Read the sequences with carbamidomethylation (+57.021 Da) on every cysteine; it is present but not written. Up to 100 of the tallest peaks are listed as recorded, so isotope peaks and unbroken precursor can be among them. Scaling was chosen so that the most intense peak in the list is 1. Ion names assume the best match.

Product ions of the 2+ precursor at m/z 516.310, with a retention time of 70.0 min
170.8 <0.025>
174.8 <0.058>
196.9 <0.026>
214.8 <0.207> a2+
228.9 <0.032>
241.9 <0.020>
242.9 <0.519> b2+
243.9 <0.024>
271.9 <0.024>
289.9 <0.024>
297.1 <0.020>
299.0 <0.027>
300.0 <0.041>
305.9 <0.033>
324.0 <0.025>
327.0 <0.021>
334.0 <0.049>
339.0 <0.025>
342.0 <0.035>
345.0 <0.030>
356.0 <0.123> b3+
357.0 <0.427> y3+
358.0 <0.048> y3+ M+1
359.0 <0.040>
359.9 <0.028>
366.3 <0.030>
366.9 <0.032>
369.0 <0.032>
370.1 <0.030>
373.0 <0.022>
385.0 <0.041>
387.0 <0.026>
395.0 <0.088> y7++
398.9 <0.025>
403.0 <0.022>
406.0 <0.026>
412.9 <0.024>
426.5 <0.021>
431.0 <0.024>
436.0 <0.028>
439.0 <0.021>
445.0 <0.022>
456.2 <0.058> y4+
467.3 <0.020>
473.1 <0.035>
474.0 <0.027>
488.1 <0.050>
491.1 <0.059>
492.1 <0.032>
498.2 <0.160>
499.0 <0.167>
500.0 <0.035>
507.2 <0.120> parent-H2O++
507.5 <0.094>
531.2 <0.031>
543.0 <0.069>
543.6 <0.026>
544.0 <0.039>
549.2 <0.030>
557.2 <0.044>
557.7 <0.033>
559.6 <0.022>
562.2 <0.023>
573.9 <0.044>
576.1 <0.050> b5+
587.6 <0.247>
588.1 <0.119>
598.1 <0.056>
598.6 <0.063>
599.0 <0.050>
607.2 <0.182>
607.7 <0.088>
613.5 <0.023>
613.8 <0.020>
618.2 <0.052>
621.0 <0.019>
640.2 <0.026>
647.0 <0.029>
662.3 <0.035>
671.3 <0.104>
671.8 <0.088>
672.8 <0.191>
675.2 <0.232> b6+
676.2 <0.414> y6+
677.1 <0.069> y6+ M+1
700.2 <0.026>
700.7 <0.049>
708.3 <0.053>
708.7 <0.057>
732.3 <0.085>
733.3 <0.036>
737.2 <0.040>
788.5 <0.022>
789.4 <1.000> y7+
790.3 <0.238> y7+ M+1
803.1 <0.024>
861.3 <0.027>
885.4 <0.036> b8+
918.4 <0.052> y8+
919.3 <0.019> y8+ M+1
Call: LELYGVPLK (95%)
Modified residues: none
Calculated mass: 1030.6063 Da
Share of listed intensity explained: 49%
Bonds covered: 6 of 8
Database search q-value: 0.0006
Observed mass: 1030.605 Da
Residues the ladder does not order: Y4-G5, P7-L8

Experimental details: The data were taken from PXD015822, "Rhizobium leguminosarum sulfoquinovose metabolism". Organism(s): Rhizobium cf. leguminosarum. Digestion: trypsin. Fragment spectra were generated by CID and measured on LTQ Orbitrap Elite. Low-resolution MS/MS; allow 0.5 m/z on fragment masses.